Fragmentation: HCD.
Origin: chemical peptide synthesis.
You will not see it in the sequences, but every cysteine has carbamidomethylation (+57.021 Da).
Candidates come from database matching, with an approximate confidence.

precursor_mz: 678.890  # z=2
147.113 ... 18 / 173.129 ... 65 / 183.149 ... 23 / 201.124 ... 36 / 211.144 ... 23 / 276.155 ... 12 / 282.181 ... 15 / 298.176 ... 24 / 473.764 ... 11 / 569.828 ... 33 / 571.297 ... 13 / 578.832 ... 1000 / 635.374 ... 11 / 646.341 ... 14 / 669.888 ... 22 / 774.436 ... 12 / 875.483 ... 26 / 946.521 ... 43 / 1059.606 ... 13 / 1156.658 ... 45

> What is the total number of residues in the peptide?
12 residues in total.

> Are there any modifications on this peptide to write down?
Negative.

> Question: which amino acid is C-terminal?
Lysine, written K.

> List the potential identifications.
SLPIATKEQLEK
Confidence in the match: 99%
Also possible: none close

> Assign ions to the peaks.
578.832 (y10++); 173.129 (a2); 1156.658 (y10); 946.521 (y8); 201.124 (b2); 569.828 (y10-H2O++); 875.483 (y7); 298.176 (b3); 183.149 (int. LP-CO); 211.144 (int. LP); 669.888 (precursor-H2O++); 147.113 (y1); 282.181 (int. PIA); 646.341 (y5); 1059.606 (y9); 276.155 (y2); 774.436 (y6); 635.374 (y11++); 473.764 (y8++)

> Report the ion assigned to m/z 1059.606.
The signal at m/z 1059.606 corresponds to y9, namely the last 9 residues (IATKEQLEK), charge 1+.

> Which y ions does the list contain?
y1, y2, y5, y6, y7, y8, y9, y10 and y11.

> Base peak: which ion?
m/z 578.832 represents y10++, namely the last 10 residues (PIATKEQLEK), charge 2+.